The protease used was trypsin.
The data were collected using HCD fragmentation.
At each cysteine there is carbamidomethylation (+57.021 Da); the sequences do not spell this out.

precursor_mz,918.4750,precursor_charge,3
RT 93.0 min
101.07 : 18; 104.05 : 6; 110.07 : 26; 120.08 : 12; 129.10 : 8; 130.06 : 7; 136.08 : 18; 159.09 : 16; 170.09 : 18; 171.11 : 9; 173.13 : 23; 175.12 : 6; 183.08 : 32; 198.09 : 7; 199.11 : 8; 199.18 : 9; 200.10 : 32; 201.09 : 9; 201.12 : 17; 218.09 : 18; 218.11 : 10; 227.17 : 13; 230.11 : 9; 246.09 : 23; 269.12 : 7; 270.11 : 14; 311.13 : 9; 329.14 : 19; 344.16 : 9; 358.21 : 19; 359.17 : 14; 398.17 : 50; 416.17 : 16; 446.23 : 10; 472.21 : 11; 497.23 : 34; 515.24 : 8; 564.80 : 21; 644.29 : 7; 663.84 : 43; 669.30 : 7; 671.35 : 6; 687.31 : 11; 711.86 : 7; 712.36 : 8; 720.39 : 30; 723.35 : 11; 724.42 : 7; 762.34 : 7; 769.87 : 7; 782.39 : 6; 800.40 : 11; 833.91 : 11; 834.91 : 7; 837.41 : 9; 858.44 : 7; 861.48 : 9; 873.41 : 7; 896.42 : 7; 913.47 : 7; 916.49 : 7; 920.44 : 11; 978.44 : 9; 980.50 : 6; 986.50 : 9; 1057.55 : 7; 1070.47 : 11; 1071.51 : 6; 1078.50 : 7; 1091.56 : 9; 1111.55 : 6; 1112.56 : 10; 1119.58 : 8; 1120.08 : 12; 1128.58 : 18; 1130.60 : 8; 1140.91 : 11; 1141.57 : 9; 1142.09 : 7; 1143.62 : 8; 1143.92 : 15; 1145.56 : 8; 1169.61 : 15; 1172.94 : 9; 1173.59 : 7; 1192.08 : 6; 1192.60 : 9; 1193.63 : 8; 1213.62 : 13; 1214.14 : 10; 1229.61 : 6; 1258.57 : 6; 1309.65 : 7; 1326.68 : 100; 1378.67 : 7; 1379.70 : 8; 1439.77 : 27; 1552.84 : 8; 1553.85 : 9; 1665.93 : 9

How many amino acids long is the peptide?
24 residues long.

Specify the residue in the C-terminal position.
Arginine, i.e. R.

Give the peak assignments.
175.12 [y1]; 1128.58 [y9]; 564.80 [y9++]; 1326.68 [y11]; 663.84 [y11++]; 1439.77 [y12]; 720.39 [y12++]; 1552.84 [y13]; 1665.93 [y14]; 1120.08 [y19++]; 1169.61 [y20++]; 201.09 [b2]; 329.14 [b3]; 416.17 [b4]; 515.24 [b5]; 644.29 [b6]; 1111.55 [y9-NH3]; 1309.65 [y11-NH3]; 183.08 [b2-H2O]; 311.13 [b3-H2O]; 398.17 [b4-H2O]; 497.23 [b5-H2O]; 101.07 [Imm-Q]; 1553.85 [y13 isotope]

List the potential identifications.
1. (ac)-SAQSVEEDSILIIPTPDEEEKILR - confident, 99%

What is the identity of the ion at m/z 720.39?
The ion observed at m/z 720.39 is y12++. It represents the last 12 residues (IPTPDEEEKILR), charge 2+.